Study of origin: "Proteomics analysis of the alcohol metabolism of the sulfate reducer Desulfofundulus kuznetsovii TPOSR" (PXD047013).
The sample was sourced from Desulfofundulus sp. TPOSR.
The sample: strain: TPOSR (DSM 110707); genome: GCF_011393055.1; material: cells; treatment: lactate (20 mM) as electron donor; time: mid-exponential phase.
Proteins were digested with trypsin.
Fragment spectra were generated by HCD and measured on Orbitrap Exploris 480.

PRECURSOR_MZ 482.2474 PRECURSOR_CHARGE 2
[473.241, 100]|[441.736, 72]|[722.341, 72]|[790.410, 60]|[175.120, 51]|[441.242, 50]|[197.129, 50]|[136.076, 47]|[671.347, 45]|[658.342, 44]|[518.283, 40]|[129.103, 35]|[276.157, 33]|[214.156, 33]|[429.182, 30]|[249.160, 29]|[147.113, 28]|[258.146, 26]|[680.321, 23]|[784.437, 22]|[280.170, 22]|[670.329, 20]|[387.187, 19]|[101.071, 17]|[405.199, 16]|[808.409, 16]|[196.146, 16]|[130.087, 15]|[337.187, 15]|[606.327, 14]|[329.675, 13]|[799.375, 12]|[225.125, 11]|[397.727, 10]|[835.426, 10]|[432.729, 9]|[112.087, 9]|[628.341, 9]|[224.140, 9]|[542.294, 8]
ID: QLGM(ox)LEEK [99%]
PTMs: oxidation on M4; Intensity explained: 49%; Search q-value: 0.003; Protein: Zinc transport system substrate-binding protein (SAMN02745219_02043, A0A1M6HM04); Position in protein: 101-108; Observed mass: 962.480 Da
Fragment ions: 101.071 -> a1, 129.103 -> y1-H2O, 130.087 -> y1-NH3, 147.113 -> y1, 214.156 -> a2, 224.140 -> b2-H2O, 225.125 -> b2-NH3, 258.146 -> y2-H2O, 276.157 -> y2, 387.187 -> y3-H2O, 405.199 -> y3, 429.182 -> b4-NH3, 473.241 -> parent-H2O++, 518.283 -> y4, 658.342 -> y6-CH4SO, 670.329 -> b6-H2O, 722.341 -> y6, 799.375 -> b7-H2O, 835.426 -> y7